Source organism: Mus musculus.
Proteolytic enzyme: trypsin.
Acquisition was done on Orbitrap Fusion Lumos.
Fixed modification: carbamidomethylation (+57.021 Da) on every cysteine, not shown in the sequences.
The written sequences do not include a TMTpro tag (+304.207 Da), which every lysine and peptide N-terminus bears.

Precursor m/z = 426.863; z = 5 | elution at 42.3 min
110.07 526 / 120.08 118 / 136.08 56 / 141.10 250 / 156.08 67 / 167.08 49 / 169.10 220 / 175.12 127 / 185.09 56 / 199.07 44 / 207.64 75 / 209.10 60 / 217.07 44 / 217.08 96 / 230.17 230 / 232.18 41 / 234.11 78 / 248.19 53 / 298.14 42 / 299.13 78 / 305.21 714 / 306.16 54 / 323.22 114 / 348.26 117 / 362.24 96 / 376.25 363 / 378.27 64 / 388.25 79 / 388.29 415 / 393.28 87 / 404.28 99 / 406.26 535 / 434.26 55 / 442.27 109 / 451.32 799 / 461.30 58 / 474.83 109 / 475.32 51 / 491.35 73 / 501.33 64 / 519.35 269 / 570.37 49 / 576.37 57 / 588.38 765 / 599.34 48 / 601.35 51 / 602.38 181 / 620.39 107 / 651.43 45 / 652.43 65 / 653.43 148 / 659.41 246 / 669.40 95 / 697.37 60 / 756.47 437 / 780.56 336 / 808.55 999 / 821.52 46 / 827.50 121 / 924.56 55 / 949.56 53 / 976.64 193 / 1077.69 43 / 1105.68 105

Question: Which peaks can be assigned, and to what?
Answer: 451.32 [y1 +K], 588.38 [y2 +H], 659.41 [y3 +A], 756.47 [y4 +P], 827.50 [y5 +A], 924.56 [y6 +P], 376.25 [b1 +A], 808.55 [b2 +K], 976.64 [b4 +PA], 1105.68 [b5 +E], 570.37 [y2-H2O], 348.26 [a1], 780.56 [a2], 1077.69 [a5], 141.10 [int(PA-CO)], 169.10 [int(PA)], 209.10 [int(AH)], 298.14 [int(PAE)], 306.16 [int(PAH)], 110.07 [immonium H], 305.21 [intact tag]

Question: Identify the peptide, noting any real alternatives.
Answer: AKPAETPAPAHK
Match probability: 99%

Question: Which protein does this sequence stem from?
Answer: Dihydrolipoyllysine-residue succinyltransferase component of 2-oxoglutarate dehydrogenase complex, mitochondrial (Dlst, Q9D2G2), residues 154 to 165.

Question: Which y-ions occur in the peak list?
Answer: y1, y2, y3, y4, y5 and y6.

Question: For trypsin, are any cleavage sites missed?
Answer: It has none.

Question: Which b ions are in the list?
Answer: b1, b2, b4 and b5.